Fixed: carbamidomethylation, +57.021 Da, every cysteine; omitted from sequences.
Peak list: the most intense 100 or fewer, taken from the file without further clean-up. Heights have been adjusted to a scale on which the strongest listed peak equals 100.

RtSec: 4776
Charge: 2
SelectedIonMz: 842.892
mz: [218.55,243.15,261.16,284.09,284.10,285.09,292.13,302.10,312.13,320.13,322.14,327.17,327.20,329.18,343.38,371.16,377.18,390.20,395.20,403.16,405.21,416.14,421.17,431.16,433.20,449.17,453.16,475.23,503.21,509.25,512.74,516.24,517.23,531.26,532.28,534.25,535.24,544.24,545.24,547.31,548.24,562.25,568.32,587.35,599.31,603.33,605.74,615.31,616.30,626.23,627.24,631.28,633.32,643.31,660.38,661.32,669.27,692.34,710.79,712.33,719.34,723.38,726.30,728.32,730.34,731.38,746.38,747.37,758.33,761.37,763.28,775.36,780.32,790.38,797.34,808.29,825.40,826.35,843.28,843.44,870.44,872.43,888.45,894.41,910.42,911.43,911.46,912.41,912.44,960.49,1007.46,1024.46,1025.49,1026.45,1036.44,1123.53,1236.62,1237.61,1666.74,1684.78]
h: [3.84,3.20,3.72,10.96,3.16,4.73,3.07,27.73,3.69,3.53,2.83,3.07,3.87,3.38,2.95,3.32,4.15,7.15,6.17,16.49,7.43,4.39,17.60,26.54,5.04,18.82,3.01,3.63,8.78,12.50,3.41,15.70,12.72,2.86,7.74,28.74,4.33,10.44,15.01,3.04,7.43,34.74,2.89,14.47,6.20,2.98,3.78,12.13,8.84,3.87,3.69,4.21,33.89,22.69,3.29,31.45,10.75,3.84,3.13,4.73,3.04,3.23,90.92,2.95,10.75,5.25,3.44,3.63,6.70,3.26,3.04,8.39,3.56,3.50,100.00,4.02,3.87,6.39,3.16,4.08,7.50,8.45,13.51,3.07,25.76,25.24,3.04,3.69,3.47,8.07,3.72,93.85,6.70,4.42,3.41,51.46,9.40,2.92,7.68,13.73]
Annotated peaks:
395.20 → y3 +YGR
509.25 → y4 +N
669.27 → y5 +C
726.30 → y6 +G
797.34 → y7 +A
910.42 → y8 +L
1024.46 → y9 +N
512.74 → y9^2
1123.53 → y10 +V
1236.62 → y11 +L
692.34 → y12^2 +F
302.10 → b3 +EGD
449.17 → b4 +F
562.25 → b5 +L
661.32 → b6 +V
775.36 → b7 +N
888.45 → b8 +L
780.32 → y7-NH3
284.09 → b3-H2O
431.16 → b4-H2O
544.24 → b5-H2O
643.31 → b6-H2O
758.33 → b7-NH3
870.44 → b8-H2O
421.17 → a4
534.25 → a5
633.32 → a6
747.37 → a7
1684.78 → p
261.16 → int FL
433.20 → int GDFL
Rank 1: EGDFLVNLAGCNYGR
How sure: almost certain
PTMs: only the fixed ones; Cleavages seen: 10 of 14; Source protein: Uncharacterized alpha-1,2-galactosyltransferase C637.06 (SPAC637.06, P78817); Location: 307-321; Organism: Schizosaccharomyces pombe; Measured neutral mass: 1683.769 Da

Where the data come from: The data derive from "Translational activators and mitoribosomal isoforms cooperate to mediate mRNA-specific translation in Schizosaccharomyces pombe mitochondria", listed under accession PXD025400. The sample originates from Schizosaccharomyces pombe 927. Enzyme: trypsin. Note that the instrument was timsTOF Pro.